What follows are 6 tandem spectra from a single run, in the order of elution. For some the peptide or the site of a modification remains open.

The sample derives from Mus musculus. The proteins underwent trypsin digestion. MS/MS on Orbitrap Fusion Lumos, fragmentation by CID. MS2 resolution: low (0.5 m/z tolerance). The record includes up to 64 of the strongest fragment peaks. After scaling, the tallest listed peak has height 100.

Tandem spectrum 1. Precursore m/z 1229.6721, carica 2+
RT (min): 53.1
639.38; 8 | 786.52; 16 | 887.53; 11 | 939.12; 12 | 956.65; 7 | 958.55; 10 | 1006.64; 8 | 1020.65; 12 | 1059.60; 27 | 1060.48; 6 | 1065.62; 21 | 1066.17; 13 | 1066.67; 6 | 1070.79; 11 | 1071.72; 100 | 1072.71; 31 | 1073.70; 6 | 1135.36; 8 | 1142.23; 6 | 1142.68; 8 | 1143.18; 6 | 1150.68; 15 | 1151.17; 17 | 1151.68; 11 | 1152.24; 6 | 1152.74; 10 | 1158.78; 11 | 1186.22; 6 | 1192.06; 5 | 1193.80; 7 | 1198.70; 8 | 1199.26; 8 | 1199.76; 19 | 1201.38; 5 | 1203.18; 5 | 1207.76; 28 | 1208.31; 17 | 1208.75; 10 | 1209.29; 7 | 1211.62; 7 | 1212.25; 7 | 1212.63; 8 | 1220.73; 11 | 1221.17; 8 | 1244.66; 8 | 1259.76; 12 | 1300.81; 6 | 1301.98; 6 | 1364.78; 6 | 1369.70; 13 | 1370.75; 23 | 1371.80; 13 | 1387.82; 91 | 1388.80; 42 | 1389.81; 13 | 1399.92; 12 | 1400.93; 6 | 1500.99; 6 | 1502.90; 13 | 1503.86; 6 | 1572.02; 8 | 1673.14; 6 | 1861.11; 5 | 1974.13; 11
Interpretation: [TMT6plex]-VGVNK[TMT6plex]N[Deamidated]QTVTATFGYPFR
P(correct): 99%
Protein: Synaptophysin-like protein 1 (Sypl1, O09117)
Order taken from the database: G2-V3, N4-K5, P16-F17
Identified fragments:
639.38; 8 y5 | 786.52; 16 y6 | 887.53; 11 y7 | 939.12; 12 b14++ | 956.65; 7 b5 | 958.55; 10 y8 | 1006.64; 8 n/a | 1020.65; 12 b15++ | 1059.60; 27 y9 | 1060.48; 6 y9 M+1 | 1065.62; 21 y17++ | 1066.17; 13 n/a | 1066.67; 6 n/a | 1070.79; 11 n/a | 1071.72; 100 b6 | 1072.71; 31 b6 M+1 | 1073.70; 6 n/a | 1135.36; 8 n/a | 1142.23; 6 n/a | 1142.68; 8 b17++ | 1143.18; 6 n/a | 1150.68; 15 n/a | 1151.17; 17 n/a | 1151.68; 11 n/a | 1152.24; 6 n/a | 1152.74; 10 n/a | 1158.78; 11 y10 | 1186.22; 6 n/a | 1192.06; 5 n/a | 1193.80; 7 n/a | 1198.70; 8 n/a | 1199.26; 8 n/a | 1199.76; 19 b7 | 1201.38; 5 n/a | 1203.18; 5 n/a | 1207.76; 28 n/a | 1208.31; 17 n/a | 1208.75; 10 n/a | 1209.29; 7 n/a | 1211.62; 7 n/a | 1212.25; 7 n/a | 1212.63; 8 n/a | 1220.73; 11 p-H2O++ | 1221.17; 8 n/a | 1244.66; 8 n/a | 1259.76; 12 y11 | 1300.81; 6 b8 | 1301.98; 6 b8 M+1 | 1364.78; 6 n/a | 1369.70; 13 y12-H2O | 1370.75; 23 y12-NH3 | 1371.80; 13 y12-NH3 M+1 | 1387.82; 91 y12 | 1388.80; 42 y12 M+1 | 1389.81; 13 n/a | 1399.92; 12 b9 | 1400.93; 6 b9 M+1 | 1500.99; 6 b10 | 1502.90; 13 y13 | 1503.86; 6 y13 M+1 | 1572.02; 8 b11 | 1673.14; 6 b12 | 1861.11; 5 n/a | 1974.13; 11 y15

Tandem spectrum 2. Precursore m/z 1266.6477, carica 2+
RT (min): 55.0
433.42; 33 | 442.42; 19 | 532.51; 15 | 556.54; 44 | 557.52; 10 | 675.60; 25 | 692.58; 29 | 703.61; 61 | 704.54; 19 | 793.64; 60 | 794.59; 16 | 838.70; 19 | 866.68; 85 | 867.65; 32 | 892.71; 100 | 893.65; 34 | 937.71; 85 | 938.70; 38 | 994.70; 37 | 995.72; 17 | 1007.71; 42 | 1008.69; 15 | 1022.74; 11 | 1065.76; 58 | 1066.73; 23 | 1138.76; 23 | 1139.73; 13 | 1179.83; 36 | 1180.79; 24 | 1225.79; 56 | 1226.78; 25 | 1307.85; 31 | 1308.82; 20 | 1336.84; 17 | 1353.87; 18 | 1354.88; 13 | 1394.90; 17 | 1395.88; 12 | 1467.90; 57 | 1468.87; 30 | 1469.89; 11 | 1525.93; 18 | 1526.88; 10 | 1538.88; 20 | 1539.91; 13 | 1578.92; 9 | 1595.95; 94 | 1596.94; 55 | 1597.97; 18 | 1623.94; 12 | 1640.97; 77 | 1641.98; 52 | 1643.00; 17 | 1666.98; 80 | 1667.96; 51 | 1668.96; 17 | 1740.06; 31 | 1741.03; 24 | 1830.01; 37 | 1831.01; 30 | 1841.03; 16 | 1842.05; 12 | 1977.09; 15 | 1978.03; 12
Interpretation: [TMT6plex]-VINFYAGANQSMN[Deamidated]VTC[Carbamidomethyl]VGK[TMT6plex]
P(correct): 99%
Protein: Sodium/potassium-transporting ATPase subunit beta-2 (Atp1b2, P14231)
Order taken from the database: V1-I2, G18-K19
Identified fragments:
433.42; 33 y2 | 442.42; 19 b2 | 532.51; 15 y3 | 556.54; 44 b3 | 557.52; 10 b3 M+1 | 675.60; 25 a4 | 692.58; 29 y4 | 703.61; 61 b4 | 704.54; 19 b4 M+1 | 793.64; 60 y5 | 794.59; 16 y5 M+1 | 838.70; 19 a5 | 866.68; 85 b5 | 867.65; 32 b5 M+1 | 892.71; 100 y6 | 893.65; 34 y6 M+1 | 937.71; 85 b6 | 938.70; 38 b6 M+1 | 994.70; 37 b7 | 995.72; 17 b7 M+1 | 1007.71; 42 y7 | 1008.69; 15 y7 M+1 | 1022.74; 11 n/a | 1065.76; 58 b8 | 1066.73; 23 b8 M+1 | 1138.76; 23 y8 | 1139.73; 13 y8 M+1 | 1179.83; 36 b9 | 1180.79; 24 b9 M+1 | 1225.79; 56 y9 | 1226.78; 25 y9 M+1 | 1307.85; 31 b10 | 1308.82; 20 b10 M+1 | 1336.84; 17 y10-NH3 | 1353.87; 18 y10 | 1354.88; 13 y10 M+1 | 1394.90; 17 b11 | 1395.88; 12 b11 M+1 | 1467.90; 57 y11 | 1468.87; 30 y11 M+1 | 1469.89; 11 n/a | 1525.93; 18 b12 | 1526.88; 10 b12 M+1 | 1538.88; 20 y12 | 1539.91; 13 y12 M+1 | 1578.92; 9 y13-NH3 | 1595.95; 94 y13 | 1596.94; 55 y13 M+1 | 1597.97; 18 n/a | 1623.94; 12 b13-NH3 | 1640.97; 77 b13 | 1641.98; 52 b13 M+1 | 1643.00; 17 n/a | 1666.98; 80 y14 | 1667.96; 51 y14 M+1 | 1668.96; 17 n/a | 1740.06; 31 b14 | 1741.03; 24 b14 M+1 | 1830.01; 37 y15 | 1831.01; 30 y15 M+1 | 1841.03; 16 b15 | 1842.05; 12 b15 M+1 | 1977.09; 15 y16 | 1978.03; 12 y16 M+1

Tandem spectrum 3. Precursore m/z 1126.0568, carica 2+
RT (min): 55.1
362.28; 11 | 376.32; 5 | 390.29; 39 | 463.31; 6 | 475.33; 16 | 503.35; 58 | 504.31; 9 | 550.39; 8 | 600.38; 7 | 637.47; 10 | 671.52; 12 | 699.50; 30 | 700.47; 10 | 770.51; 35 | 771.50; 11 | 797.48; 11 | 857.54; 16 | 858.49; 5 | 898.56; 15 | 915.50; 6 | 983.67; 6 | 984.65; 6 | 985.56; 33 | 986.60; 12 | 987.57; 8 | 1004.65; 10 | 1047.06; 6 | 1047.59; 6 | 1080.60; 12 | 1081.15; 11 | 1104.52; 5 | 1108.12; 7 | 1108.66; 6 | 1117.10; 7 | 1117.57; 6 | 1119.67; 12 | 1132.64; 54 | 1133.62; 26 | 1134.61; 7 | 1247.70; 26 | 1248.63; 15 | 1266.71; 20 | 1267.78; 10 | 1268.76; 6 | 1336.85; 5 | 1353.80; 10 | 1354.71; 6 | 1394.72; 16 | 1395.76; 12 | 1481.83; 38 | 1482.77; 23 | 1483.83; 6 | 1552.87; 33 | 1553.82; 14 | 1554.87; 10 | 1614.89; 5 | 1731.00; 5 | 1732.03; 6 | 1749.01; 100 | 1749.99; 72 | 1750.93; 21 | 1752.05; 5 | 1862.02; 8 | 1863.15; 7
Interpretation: [TMT6plex]-C[Carbamidomethyl]LPVASFN[Deamidated]FSTC[Carbamidomethyl]SSSK[TMT6plex]
P(correct): 99%
Protein: Disintegrin and metalloproteinase domain-containing protein 22 (Adam22, Q9R1V6)
Order taken from the database: none
Identified fragments:
362.28; 11 a1 | 376.32; 5 y1 | 390.29; 39 b1 | 463.31; 6 y2 | 475.33; 16 a2 | 503.35; 58 b2 | 504.31; 9 b2 M+1 | 550.39; 8 y3 | 600.38; 7 b3 | 637.47; 10 y4 | 671.52; 12 a4 | 699.50; 30 b4 | 700.47; 10 b4 M+1 | 770.51; 35 b5 | 771.50; 11 b5 M+1 | 797.48; 11 y5 | 857.54; 16 b6 | 858.49; 5 b6 M+1 | 898.56; 15 y6 | 915.50; 6 n/a | 983.67; 6 n/a | 984.65; 6 n/a | 985.56; 33 y7 | 986.60; 12 n/a | 987.57; 8 n/a | 1004.65; 10 b7 | 1047.06; 6 n/a | 1047.59; 6 n/a | 1080.60; 12 n/a | 1081.15; 11 n/a | 1104.52; 5 n/a | 1108.12; 7 n/a | 1108.66; 6 n/a | 1117.10; 7 p-H2O++ | 1117.57; 6 n/a | 1119.67; 12 b8 | 1132.64; 54 y8 | 1133.62; 26 y8 M+1 | 1134.61; 7 n/a | 1247.70; 26 y9 | 1248.63; 15 y9 M+1 | 1266.71; 20 b9 | 1267.78; 10 b9 M+1 | 1268.76; 6 n/a | 1336.85; 5 b10-NH3 | 1353.80; 10 b10 | 1354.71; 6 b10 M+1 | 1394.72; 16 y10 | 1395.76; 12 y10 M+1 | 1481.83; 38 y11 | 1482.77; 23 y11 M+1 | 1483.83; 6 n/a | 1552.87; 33 y12 | 1553.82; 14 y12 M+1 | 1554.87; 10 n/a | 1614.89; 5 b12 | 1731.00; 5 y14-H2O | 1732.03; 6 y14-H2O M+1 | 1749.01; 100 y14 | 1749.99; 72 y14 M+1 | 1750.93; 21 n/a | 1752.05; 5 n/a | 1862.02; 8 y15 | 1863.15; 7 y15 M+1

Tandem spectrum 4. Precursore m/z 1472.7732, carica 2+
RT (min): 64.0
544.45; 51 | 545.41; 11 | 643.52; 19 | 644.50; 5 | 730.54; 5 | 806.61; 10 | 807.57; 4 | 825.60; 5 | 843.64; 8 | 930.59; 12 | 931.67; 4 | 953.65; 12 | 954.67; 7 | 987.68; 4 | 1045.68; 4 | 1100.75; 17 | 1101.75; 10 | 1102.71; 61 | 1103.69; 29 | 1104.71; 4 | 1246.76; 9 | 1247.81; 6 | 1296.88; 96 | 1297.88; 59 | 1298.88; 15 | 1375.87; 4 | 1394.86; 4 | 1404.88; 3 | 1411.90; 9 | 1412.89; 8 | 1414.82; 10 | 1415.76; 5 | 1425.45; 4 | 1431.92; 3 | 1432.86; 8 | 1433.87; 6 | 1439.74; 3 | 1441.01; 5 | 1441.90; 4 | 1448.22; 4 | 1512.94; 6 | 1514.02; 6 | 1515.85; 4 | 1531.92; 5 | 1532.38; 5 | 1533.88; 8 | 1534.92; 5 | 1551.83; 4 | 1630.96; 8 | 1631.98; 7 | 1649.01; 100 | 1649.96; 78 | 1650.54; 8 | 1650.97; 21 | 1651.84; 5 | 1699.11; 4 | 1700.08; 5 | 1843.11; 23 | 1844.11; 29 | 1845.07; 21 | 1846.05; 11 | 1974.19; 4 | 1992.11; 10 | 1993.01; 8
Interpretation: [TMT6plex]-IQATSLSGN[Deamidated]GSWTDPVFFYVPAK[TMT6plex]
P(correct): 98%
Protein: Insulin-like growth factor 1 receptor (Igf1r, Q60751)
Order taken from the database: I1-S5, G10-S11, P15-V16, Y19-V20, P21-K23
Identified fragments:
544.45; 51 y3 | 545.41; 11 y3 M+1 | 643.52; 19 b4 or y4 | 644.50; 5 n/a | 730.54; 5 b5 | 806.61; 10 y5 | 807.57; 4 y5 M+1 | 825.60; 5 b6-H2O | 843.64; 8 b6 | 930.59; 12 b7 | 931.67; 4 b7 M+1 | 953.65; 12 y6 | 954.67; 7 y6 M+1 | 987.68; 4 b8 | 1045.68; 4 n/a | 1100.75; 17 y7 | 1101.75; 10 y7 M+1 | 1102.71; 61 b9 | 1103.69; 29 b9 M+1 | 1104.71; 4 n/a | 1246.76; 9 b11 | 1247.81; 6 b11 M+1 | 1296.88; 96 y9 | 1297.88; 59 y9 M+1 | 1298.88; 15 n/a | 1375.87; 4 n/a | 1394.86; 4 y10-NH3 | 1404.88; 3 a12 | 1411.90; 9 y10 | 1412.89; 8 y10 M+1 | 1414.82; 10 b12-H2O | 1415.76; 5 n/a | 1425.45; 4 n/a | 1431.92; 3 n/a | 1432.86; 8 b12 | 1433.87; 6 b12 M+1 | 1439.74; 3 n/a | 1441.01; 5 n/a | 1441.90; 4 n/a | 1448.22; 4 n/a | 1512.94; 6 y11 | 1514.02; 6 y11 M+1 | 1515.85; 4 b13-H2O | 1531.92; 5 n/a | 1532.38; 5 n/a | 1533.88; 8 b13 | 1534.92; 5 b13 M+1 | 1551.83; 4 n/a | 1630.96; 8 b14-H2O | 1631.98; 7 n/a | 1649.01; 100 b14 | 1649.96; 78 b14 M+1 | 1650.54; 8 n/a | 1650.97; 21 n/a | 1651.84; 5 n/a | 1699.11; 4 y12 | 1700.08; 5 y12 M+1 | 1843.11; 23 y14 | 1844.11; 29 y14 M+1 | 1845.07; 21 b16 | 1846.05; 11 b16 M+1 | 1974.19; 4 b17-H2O | 1992.11; 10 b17 | 1993.01; 8 b17 M+1

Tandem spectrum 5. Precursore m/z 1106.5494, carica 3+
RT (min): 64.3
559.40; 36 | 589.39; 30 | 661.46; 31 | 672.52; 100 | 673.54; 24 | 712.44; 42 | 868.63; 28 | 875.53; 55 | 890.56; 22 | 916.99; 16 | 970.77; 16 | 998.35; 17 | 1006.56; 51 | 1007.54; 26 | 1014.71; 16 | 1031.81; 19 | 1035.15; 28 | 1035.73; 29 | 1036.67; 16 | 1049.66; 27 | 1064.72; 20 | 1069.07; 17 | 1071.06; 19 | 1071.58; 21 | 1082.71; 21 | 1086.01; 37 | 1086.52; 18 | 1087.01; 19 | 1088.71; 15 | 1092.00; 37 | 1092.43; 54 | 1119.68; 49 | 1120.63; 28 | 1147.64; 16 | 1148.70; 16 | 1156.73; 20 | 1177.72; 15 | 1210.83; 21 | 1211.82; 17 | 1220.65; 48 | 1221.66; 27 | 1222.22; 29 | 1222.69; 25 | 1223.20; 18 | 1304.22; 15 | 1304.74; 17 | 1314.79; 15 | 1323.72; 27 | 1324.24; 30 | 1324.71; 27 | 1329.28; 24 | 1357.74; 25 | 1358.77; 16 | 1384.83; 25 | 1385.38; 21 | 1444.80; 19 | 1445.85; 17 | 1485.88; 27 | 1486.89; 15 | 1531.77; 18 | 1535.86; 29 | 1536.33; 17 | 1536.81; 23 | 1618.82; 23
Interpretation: [TMT6plex]-ESLLPVTLQC[Carbamidomethyl]N[Deamidated]LTSSSHTLMYSYWTR
P(correct): 85%
Next best: [TMT6plex]-ESLLPVTLQ[Deamidated]C[Carbamidomethyl]NLTSSSHTLMYSYWTR (confidence 15%)
The site of the modification is ambiguous.
Protein: Neuroplastin (Nptn, P97300)
Order taken from the database: E1-L3, P5-V6, T7-L8, C10-N11, L12-T13, S22-R26
Identified fragments (first sequence):
559.40; 36 b3 | 589.39; 30 n/a | 661.46; 31 n/a | 672.52; 100 b4 | 673.54; 24 b4 M+1 | 712.44; 42 y5 | 868.63; 28 b6 | 875.53; 55 y6 | 890.56; 22 n/a | 916.99; 16 y15++ | 970.77; 16 n/a | 998.35; 17 n/a | 1006.56; 51 y7 | 1007.54; 26 y7 M+1 | 1014.71; 16 n/a | 1031.81; 19 n/a | 1035.15; 28 n/a | 1035.73; 29 n/a | 1036.67; 16 n/a | 1049.66; 27 b17++ | 1064.72; 20 b8-H2O | 1069.07; 17 n/a | 1071.06; 19 n/a | 1071.58; 21 n/a | 1082.71; 21 b8 | 1086.01; 37 n/a | 1086.52; 18 n/a | 1087.01; 19 n/a | 1088.71; 15 n/a | 1092.00; 37 n/a | 1092.43; 54 n/a | 1119.68; 49 y8 | 1120.63; 28 y8 M+1 | 1147.64; 16 n/a | 1148.70; 16 n/a | 1156.73; 20 b19++ | 1177.72; 15 n/a | 1210.83; 21 b9 | 1211.82; 17 b9 M+1 | 1220.65; 48 y9 | 1221.66; 27 y9 M+1 | 1222.22; 29 b20++ | 1222.69; 25 n/a | 1223.20; 18 n/a | 1304.22; 15 n/a | 1304.74; 17 n/a | 1314.79; 15 n/a | 1323.72; 27 y22++ | 1324.24; 30 n/a | 1324.71; 27 n/a | 1329.28; 24 n/a | 1357.74; 25 y10 | 1358.77; 16 y10 M+1 | 1384.83; 25 n/a | 1385.38; 21 n/a | 1444.80; 19 y11 | 1445.85; 17 y11 M+1 | 1485.88; 27 b11 | 1486.89; 15 b11 M+1 | 1531.77; 18 y12 | 1535.86; 29 n/a | 1536.33; 17 n/a | 1536.81; 23 n/a | 1618.82; 23 y13

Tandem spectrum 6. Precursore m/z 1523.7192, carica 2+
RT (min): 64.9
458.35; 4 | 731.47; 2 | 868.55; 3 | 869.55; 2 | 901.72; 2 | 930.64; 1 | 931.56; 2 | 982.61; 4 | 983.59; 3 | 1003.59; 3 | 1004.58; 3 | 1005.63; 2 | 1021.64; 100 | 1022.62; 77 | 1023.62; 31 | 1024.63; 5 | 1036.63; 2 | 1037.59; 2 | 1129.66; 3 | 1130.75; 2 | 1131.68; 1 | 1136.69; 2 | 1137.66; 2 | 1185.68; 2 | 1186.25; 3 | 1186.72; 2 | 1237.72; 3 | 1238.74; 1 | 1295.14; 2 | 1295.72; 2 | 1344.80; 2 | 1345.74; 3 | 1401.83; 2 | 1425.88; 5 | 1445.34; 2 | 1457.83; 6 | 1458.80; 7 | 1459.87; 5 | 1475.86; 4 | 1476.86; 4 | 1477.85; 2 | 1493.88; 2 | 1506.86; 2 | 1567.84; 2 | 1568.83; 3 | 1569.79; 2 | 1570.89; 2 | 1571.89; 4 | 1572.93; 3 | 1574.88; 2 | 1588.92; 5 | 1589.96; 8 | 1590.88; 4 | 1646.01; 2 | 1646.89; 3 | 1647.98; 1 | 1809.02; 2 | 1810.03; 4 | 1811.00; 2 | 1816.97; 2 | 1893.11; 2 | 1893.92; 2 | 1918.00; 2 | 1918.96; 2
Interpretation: [TMT6plex]-LDWSHNFTN[Deamidated]MLGYTDPQFTELMR
P(correct): 40%
Next best: [TMT6plex]-LDWSHNFTNMLGYTDPQ[Deamidated]FTELMR (confidence 25%)
The site of the modification is ambiguous.
Identified fragments (first sequence):
458.35; 4 b2 | 731.47; 2 b4 | 868.55; 3 b5 | 869.55; 2 b5 M+1 | 901.72; 2 n/a | 930.64; 1 n/a | 931.56; 2 n/a | 982.61; 4 b6 | 983.59; 3 n/a | 1003.59; 3 y8-H2O | 1004.58; 3 n/a | 1005.63; 2 n/a | 1021.64; 100 y8 | 1022.62; 77 y8 M+1 | 1023.62; 31 n/a | 1024.63; 5 n/a | 1036.63; 2 n/a | 1037.59; 2 n/a | 1129.66; 3 b7 | 1130.75; 2 b7 M+1 | 1131.68; 1 n/a | 1136.69; 2 y9 | 1137.66; 2 n/a | 1185.68; 2 n/a | 1186.25; 3 n/a | 1186.72; 2 n/a | 1237.72; 3 y10 | 1238.74; 1 y10 M+1 | 1295.14; 2 n/a | 1295.72; 2 n/a | 1344.80; 2 n/a | 1345.74; 3 b9 | 1401.83; 2 n/a | 1425.88; 5 n/a | 1445.34; 2 n/a | 1457.83; 6 y12 | 1458.80; 7 b10-H2O | 1459.87; 5 n/a | 1475.86; 4 n/a | 1476.86; 4 b10 | 1477.85; 2 b10 M+1 | 1493.88; 2 n/a | 1506.86; 2 n/a | 1567.84; 2 n/a | 1568.83; 3 n/a | 1569.79; 2 n/a | 1570.89; 2 y13 | 1571.89; 4 b11-H2O | 1572.93; 3 n/a | 1574.88; 2 n/a | 1588.92; 5 n/a | 1589.96; 8 b11 | 1590.88; 4 b11 M+1 | 1646.01; 2 n/a | 1646.89; 3 b12 | 1647.98; 1 b12 M+1 | 1809.02; 2 n/a | 1810.03; 4 b13 | 1811.00; 2 b13 M+1 | 1816.97; 2 y15 | 1893.11; 2 n/a | 1893.92; 2 b14-NH3 | 1918.00; 2 n/a | 1918.96; 2 n/a